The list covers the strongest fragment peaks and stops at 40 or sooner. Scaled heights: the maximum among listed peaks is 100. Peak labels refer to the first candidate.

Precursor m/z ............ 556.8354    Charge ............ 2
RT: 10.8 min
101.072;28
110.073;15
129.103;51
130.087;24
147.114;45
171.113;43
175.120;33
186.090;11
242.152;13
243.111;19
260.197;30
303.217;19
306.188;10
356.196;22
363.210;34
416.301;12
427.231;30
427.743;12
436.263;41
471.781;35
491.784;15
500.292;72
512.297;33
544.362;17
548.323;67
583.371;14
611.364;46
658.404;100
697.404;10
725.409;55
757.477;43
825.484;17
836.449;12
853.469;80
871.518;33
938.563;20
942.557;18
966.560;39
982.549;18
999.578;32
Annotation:
m/z 658.40: y5
m/z 500.29: y9^2
m/z 548.32: parent-NH3^2
m/z 757.48: y6
m/z 171.11: b2
m/z 436.26: y7^2
m/z 471.78: y8^2
m/z 871.52: y7
m/z 175.12: y1
m/z 999.58: y9
m/z 101.07: Imm-Q
m/z 356.20: b4
m/z 243.11: internal NQ
m/z 303.22: y2
m/z 982.55: y9-NH3
m/z 942.56: y8
m/z 544.36: y4
m/z 491.78: y9-NH3^2
m/z 242.15: b3
m/z 416.30: y3
m/z 186.09: internal AN
Peptide: LGANVNQLKR - 99%
Elemental formula: C47H85N17O14
Monoisotopic mass: 1111.6462 Da
Precursor mass error: +9.0 ppm
Cleavages seen: 9 of 9
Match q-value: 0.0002
Protein: Disulfide bond formation protein DsbA (C3Y92_17285, A0A4P6HRN0)
Position in protein: 186-195
Precursor neutral mass: 1111.656 Da
Order not shown by the fragments: none

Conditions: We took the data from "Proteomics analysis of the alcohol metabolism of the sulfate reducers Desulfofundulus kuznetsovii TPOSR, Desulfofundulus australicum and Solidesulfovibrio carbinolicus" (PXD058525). Experimental condition: material: cells; genotype: wild type; treatment: electron donor: ethanol; dose: 20 mM; medium: sulfate basal medium with cobalt and vitamin B12; time: mid-exponential phase. enzyme=trypsin. Data were collected with HCD fragmentation on Orbitrap Exploris 480.